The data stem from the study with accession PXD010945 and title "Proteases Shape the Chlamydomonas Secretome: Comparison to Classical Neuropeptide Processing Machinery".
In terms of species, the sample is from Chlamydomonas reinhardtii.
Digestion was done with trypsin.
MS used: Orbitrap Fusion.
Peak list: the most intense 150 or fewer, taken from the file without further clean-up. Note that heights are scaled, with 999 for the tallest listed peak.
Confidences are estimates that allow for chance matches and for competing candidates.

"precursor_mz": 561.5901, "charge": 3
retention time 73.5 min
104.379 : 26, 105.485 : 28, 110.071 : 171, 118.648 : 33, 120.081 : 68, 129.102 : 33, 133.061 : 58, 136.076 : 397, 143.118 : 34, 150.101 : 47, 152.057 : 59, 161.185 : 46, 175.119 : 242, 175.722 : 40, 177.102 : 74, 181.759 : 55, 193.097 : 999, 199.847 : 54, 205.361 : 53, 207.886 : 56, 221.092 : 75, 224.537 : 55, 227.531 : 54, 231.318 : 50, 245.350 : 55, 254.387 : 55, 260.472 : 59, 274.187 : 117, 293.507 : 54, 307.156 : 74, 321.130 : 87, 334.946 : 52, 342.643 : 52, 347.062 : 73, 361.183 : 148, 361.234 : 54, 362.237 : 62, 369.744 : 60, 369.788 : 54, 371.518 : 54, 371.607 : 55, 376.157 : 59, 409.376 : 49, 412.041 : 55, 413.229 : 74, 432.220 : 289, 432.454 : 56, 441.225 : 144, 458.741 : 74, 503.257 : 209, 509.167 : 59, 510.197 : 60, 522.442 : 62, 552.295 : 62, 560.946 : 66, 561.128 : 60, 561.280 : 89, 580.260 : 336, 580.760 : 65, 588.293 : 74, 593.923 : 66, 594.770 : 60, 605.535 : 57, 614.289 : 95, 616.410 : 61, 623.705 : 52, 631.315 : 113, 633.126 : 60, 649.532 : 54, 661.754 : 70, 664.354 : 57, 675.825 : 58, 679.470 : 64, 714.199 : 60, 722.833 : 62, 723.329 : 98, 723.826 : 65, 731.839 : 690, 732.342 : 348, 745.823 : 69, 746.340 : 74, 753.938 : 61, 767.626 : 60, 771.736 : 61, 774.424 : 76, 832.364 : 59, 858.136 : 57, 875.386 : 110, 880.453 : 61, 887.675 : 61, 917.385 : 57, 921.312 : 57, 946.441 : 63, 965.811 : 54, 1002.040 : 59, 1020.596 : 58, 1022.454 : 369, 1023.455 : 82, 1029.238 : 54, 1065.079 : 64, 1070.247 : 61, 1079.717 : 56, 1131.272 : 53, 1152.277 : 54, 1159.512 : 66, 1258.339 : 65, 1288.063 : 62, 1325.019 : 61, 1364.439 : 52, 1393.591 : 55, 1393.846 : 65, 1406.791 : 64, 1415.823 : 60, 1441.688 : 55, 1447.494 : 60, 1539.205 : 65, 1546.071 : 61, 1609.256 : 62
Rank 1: GYGFVHFEDQAAADR (0.99)
Mods: none
Theoretical neutral mass: 1681.7485 Da
Cleavages seen: 10 of 14
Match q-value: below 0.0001
Neutral mass: 1681.748 Da
Stretches of unproven order: G1-Y2, G3-V5, A13-D14
Peak identities: imm H at 110.071 | imm F at 120.081 | imm Y at 136.076 | y1 at 175.119 | a2 at 193.097 | b2 at 221.092 | y6-H2O^2 at 307.156 | y3 at 361.183 | y4 at 432.220 | int(GFVH) at 441.225 | y5 at 503.257 | y10^2 at 580.260 | y10^2 iso1 at 580.760 | y6-NH3 at 614.289 | y6 at 631.315 | y13-H2O^2 at 722.833 | y13-NH3^2 at 723.329 | y13-NH3^2 iso1 at 723.826 | y13^2 at 731.839 | y13^2 iso1 at 732.342 | b14-H2O^2 at 745.823 | y7 at 746.340 | y8 at 875.386 | y9 at 1022.454 | y9 iso1 at 1023.455 | y10 at 1159.512